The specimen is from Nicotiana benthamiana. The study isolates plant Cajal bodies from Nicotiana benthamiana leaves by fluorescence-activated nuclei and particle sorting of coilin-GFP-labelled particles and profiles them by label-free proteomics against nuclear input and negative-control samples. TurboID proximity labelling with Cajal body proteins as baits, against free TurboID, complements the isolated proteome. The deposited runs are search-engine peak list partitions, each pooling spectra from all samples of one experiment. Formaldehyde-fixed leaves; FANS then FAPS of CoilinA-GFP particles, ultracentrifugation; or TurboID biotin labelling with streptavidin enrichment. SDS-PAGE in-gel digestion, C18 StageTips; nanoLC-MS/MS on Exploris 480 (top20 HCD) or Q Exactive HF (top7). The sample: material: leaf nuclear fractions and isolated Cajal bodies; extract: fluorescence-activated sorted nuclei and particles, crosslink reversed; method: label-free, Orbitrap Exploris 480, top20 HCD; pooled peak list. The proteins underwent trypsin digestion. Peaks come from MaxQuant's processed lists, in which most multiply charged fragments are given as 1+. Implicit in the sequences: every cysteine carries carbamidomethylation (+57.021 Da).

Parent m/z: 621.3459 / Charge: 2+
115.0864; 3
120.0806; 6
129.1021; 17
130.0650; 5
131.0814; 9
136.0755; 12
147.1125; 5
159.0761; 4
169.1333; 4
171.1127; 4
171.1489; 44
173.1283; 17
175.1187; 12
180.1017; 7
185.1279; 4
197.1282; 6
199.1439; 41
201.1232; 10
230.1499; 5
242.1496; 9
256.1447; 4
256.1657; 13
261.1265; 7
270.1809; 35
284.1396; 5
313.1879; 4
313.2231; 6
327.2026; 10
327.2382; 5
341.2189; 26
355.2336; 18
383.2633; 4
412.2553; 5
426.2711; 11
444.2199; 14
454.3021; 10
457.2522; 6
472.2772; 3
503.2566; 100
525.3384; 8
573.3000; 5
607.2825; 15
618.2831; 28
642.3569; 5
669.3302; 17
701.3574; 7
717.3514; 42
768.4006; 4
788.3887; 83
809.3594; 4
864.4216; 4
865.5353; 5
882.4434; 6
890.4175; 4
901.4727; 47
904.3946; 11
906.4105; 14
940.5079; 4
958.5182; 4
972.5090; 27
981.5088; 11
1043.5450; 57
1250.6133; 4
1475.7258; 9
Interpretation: VVAALAVDPSGSR
Estimated confidence: high
Other contenders: n/a
Chemical formula: C53H92N16O18 | Error: -0.2 ppm | Share of listed intensity explained: 67% | Source protein: Uncharacterized protein LOC142171499 (LOC142171499, A0AC58SYH0) | Position in protein: 186-198
Identified fragments: 175.1187 is y1 | 503.2566 is y5 | 618.2831 is y6 | 717.3514 is y7 | 788.3887 is y8 | 901.4727 is y9 | 972.5090 is y10 | 1043.5450 is y11 | 199.1439 is b2 | 270.1809 is b3 | 341.2189 is b4 | 454.3021 is b5 | 525.3384 is b6 | 171.1489 is a2 | 313.2231 is a4 | 171.1127 is internal VA | 185.1279 is internal AL | 242.1496 is internal VAA | 256.1657 is internal AAL | 327.2026 is internal AALA | 355.2336 is internal VAAL